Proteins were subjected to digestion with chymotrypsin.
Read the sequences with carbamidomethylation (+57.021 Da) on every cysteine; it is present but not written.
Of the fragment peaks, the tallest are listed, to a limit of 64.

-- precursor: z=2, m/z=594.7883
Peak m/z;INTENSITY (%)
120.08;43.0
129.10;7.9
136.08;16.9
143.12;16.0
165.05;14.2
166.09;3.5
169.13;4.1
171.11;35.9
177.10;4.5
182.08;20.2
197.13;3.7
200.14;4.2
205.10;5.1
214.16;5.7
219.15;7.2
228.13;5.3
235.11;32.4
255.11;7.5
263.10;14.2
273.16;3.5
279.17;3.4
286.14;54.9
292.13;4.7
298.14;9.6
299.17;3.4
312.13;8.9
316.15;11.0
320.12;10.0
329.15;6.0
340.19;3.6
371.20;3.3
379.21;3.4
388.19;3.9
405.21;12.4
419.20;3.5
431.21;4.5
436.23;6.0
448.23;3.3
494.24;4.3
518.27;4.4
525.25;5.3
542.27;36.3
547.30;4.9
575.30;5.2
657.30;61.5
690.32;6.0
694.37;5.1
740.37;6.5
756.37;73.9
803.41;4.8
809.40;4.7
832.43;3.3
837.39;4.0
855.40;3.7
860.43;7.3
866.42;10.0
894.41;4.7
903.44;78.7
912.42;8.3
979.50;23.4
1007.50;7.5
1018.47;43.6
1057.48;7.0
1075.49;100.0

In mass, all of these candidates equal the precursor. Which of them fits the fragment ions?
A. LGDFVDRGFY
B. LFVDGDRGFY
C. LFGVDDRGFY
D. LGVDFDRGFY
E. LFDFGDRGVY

LGDFVDRGFY (A). Count of matched b and y ions: 13 for A, 8 for B, 8 for C, 10 for D and 3 for E.

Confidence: 99%
Peak annotations: 1075.49 -> y9+; 903.44 -> y7+; 756.37 -> y6+; 657.30 -> y5+; 286.14 -> b3+; 1018.47 -> y8+; 120.08 -> Imm-F; 542.27 -> y4+; 171.11 -> b2+; 235.11 -> internal DF-CO; 979.50 -> a9+; 182.08 -> y1+; 136.08 -> Imm-Y; 143.12 -> a2+; 263.10 -> internal DF; 320.12 -> internal GDF; 1007.50 -> b9+; 860.43 -> b8+; 1057.48 -> y9-H2O+; 329.15 -> y2+; 525.25 -> y4-NH3+; 205.10 -> internal GF; 803.41 -> b7+; 177.10 -> internal GF-CO; 518.27 -> internal FVDR; 419.20 -> internal GDFV; 371.20 -> internal VDR; 832.43 -> a8+